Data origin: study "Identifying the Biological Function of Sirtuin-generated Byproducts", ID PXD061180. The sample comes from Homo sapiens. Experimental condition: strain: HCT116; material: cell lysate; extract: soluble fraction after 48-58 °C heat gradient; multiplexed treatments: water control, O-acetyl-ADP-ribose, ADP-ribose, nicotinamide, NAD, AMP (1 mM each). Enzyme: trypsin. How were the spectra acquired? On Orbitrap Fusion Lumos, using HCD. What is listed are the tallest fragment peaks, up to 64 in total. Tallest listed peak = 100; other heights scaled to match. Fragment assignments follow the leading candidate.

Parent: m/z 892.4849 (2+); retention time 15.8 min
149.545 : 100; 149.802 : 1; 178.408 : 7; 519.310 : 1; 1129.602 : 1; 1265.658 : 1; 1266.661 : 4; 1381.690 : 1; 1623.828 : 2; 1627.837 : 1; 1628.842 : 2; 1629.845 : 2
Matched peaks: y12 (1265.658) | b2 +[TMTpro]-VD (519.310)
Proposed sequence: [TMTpro]-VDHGAEIITQSPGR (tentative)
Neutral mass: 1782.955 Da